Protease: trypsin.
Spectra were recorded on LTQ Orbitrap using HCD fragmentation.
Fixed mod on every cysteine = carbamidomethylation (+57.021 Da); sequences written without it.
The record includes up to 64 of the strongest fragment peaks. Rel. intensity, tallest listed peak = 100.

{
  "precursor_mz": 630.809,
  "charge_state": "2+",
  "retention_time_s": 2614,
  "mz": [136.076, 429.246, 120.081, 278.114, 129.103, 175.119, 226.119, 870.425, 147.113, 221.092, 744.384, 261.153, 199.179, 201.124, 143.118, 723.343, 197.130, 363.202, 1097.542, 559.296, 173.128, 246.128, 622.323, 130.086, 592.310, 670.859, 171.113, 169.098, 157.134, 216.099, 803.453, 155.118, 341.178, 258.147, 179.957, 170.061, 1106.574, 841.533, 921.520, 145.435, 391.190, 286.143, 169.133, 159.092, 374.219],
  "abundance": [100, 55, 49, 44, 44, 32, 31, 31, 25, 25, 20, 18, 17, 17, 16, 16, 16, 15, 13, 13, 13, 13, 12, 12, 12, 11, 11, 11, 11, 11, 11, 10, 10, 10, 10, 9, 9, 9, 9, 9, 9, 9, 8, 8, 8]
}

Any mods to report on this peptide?
None.

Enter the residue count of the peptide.
It has 11 residues.

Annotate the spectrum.
Y immonium: 136.076
y4: 429.246
F immonium: 120.081
b3: 278.114
y1-H2O: 129.103
y7: 870.425
y1: 147.113
b2: 221.092
y2: 261.153
internal-GI-CO: 143.118
y6: 723.343
a4: 363.202
y10: 1097.542
y1-NH3: 130.086
y5: 592.310
internal-GI: 171.113
internal-PA: 169.098
b4: 391.190

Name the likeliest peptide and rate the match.
YGGIFMYPANK, probability 99%

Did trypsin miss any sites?
It has none.

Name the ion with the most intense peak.
The ion observed at m/z 136.076 is Y immonium. It represents the immonium ion of tyrosine.

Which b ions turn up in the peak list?
b2, b3 and b4.

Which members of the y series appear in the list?
y1, y2, y4, y5, y6, y7 and y10.